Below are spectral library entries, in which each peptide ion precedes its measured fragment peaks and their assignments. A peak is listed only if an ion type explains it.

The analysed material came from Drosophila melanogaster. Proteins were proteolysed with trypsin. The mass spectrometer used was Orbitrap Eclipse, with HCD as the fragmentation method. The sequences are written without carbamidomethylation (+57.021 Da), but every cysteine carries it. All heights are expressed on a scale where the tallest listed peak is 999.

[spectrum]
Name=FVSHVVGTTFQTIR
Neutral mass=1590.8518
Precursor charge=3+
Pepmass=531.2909
Product m/z  intensity  ion
175.12  378  y1+
219.15  368  a2+
225.10  350  int SH
250.15  92  y4-H2O++
276.13  79  int FQ
288.20  71  y2+
324.17  352  int VSH
389.25  608  y3+
423.23  143  int VSHV
443.24  76  a4+
453.22  76  b4-H2O+
471.23  230  b4+
499.30  119  y4-H2O+
500.28  227  y4-NH3+
517.31  999  y4+
542.31  132  a5+
570.30  449  b5+
664.38  776  y5+
669.37  182  b6+
726.39  177  b7+
765.42  232  y6+
809.43  154  b8-H2O+
827.44  79  b8+
910.48  142  b9-H2O+
923.49  236  y8+
1004.55  77  y9-H2O+
1022.56  107  y9+
Assignment confidence: 99%